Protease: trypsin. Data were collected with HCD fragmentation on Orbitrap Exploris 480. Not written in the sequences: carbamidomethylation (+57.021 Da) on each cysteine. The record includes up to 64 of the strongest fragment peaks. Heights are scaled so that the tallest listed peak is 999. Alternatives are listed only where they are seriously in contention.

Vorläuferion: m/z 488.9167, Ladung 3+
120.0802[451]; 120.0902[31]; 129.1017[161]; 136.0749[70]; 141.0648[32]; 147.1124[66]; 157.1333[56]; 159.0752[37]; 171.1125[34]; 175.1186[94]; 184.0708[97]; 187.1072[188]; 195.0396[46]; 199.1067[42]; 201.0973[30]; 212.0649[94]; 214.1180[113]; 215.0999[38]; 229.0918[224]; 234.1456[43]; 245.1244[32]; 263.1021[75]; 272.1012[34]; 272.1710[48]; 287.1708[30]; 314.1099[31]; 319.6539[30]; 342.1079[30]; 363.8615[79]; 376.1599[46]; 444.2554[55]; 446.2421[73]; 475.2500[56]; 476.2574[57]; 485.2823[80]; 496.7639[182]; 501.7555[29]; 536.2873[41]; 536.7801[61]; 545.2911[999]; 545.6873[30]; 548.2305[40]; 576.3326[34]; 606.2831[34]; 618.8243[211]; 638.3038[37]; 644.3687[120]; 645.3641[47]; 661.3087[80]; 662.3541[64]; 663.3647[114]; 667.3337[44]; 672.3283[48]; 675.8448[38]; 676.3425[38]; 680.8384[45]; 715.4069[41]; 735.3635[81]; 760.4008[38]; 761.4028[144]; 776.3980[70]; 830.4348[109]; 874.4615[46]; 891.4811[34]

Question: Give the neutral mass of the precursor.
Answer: By the relation M = (m/z − 1.00728) × 3, M is 1463.728 Da.

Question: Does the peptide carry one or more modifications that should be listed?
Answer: No, nothing to report.

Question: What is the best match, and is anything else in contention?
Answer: NNFPTYATQRPR
Confidence: 0.99

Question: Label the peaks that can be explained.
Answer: 120.0802 imm. F | 136.0749 imm. Y | 171.1125 internal-PT-CO | 175.1186 y_1 | 199.1067 internal-PT | 201.0973 a_2 | 212.0649 b_2-NH3 | 229.0918 b_2 | 272.1710 y_2 | 363.8615 y_9^3 | 376.1599 b_3 | 446.2421 y_7^2 | 496.7639 y_8^2 | 536.2873 y_9-H2O^2 | 536.7801 y_9-NH3^2 | 545.2911 y_9^2 | 618.8243 y_10^2 | 667.3337 y_11-NH3^2 | 675.8448 y_11^2 | 676.3425 y_11^2 iso1 | 891.4811 y_7